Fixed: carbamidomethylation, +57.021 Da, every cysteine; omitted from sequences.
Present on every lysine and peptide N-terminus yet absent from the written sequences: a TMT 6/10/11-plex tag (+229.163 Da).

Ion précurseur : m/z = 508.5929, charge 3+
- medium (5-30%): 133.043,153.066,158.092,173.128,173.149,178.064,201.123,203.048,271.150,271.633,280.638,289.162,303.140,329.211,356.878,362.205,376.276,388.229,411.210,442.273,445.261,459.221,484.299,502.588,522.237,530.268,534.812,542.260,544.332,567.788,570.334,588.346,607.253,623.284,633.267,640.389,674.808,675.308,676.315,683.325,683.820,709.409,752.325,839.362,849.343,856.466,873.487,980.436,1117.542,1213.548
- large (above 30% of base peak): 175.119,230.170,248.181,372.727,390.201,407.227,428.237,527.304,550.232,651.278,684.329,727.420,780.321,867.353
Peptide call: CCTESLVNRR
Match probability: 0.99
Runners-up: -
Molecular formula: C57[13C]4H107N20[15N]O20S2 | Monoisotopic mass: 1522.7547 Da | Mass error: +1.4 ppm | Explained intensity: 69% | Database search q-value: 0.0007 | Measured neutral mass: 1522.757 Da | Order taken from the database: N8-R9
Fragment ions: y1 175.119; y3 445.261; y4 544.332; y5(2+) 329.211; y6(2+) 372.727; y7 873.487; y9(2+) 567.788; b1 390.201; b2 550.232; b3 651.278; b4 780.321; b5 867.353; b6 980.436; y1-17 158.092; y3-17 428.237; y4-17 527.304; y5-17 640.389; y6-17 727.420; y7-17 856.466; y9-17 1117.542; b3-18 633.267; b5-18 849.343; a1 362.205; a2 522.237; a3 623.284; a4 752.325; a5 839.362; p-18(3+) 502.588; int SL-28 173.128; int SL 201.123; int NR 271.150; imm(C(cam)) 133.043; intact tag 230.170

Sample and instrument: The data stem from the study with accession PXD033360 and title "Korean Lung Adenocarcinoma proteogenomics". Sample origin: Homo sapiens. Recorded for this sample: material: lung tissue; clinical group: never-smoker lung adenocarcinoma without EGFR or ALK alteration; extract: tryptic peptides, high-pH reversed-phase fraction, global proteome; fraction: 7. Cleavage enzyme: trypsin. Peptides were fragmented with HCD and the spectra were recorded on Q Exactive.